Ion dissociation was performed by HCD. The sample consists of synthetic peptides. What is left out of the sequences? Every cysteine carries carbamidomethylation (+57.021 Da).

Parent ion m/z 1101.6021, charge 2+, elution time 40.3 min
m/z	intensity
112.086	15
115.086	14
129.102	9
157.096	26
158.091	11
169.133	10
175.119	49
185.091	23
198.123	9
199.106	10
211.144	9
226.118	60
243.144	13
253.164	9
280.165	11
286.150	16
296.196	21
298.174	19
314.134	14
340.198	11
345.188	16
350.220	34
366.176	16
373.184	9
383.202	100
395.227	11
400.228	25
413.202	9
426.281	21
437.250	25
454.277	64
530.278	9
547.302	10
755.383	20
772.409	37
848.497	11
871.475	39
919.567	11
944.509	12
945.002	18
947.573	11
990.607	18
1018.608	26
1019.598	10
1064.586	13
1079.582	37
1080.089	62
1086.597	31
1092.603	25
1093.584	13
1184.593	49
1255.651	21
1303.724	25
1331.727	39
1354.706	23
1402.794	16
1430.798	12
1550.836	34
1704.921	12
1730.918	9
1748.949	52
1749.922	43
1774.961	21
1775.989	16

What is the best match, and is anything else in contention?
SPLRPTPVVAPSEVPAGFPQR (confidence 99%)

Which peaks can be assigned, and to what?
- 175.12: y1
- 400.23: y3
- 547.30: y4
- 772.41: y7
- 871.48: y8
- 1184.59: y11
- 1255.65: y12
- 1354.71: y13
- 1550.84: y15
- 1748.95: y17
- 185.09: b2
- 298.17: b3
- 454.28: b4
- 848.50: b8
- 947.57: b9
- 1018.61: b10
- 1331.73: b13
- 1430.80: b14
- 158.09: y1-NH3
- 286.15: y2-NH3
- 383.20: y3-NH3
- 530.28: y4-NH3
- 755.38: y7-NH3
- 1730.92: y17-H2O
- 944.51: y18-NH3²⁺
- 280.17: b3-H2O
- 437.25: b4-NH3
- 157.10: a2
- 426.28: a4
- 919.57: a9
- 990.61: a10
- 1402.79: a14
- 1092.60: precursor-H2O²⁺
- 198.12: internal PQ-CO
- 199.11: internal PT
- 211.14: internal PL
- 226.12: internal PQ
- 296.20: internal PVV
- 314.13: internal PSE
- 373.18: internal FPQ
- 395.23: internal PTPV
- 413.20: internal PSEV
- 112.09: Imm-R-NH3
- 945.00: y18-NH3²⁺+i

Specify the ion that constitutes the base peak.
Peak at m/z 383.202, assigned y3-NH3: the last 3 residues (PQR), charge 1+ after loss of ammonia.

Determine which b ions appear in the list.
b2, b3, b4, b8, b9, b10, b13 and b14.

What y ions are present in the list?
y1, y3, y4, y7, y8, y11, y12, y13, y15 and y17.

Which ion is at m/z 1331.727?
At m/z 1331.727: b13, corresponding to the first 13 residues (SPLRPTPVVAPSE), charge 1+.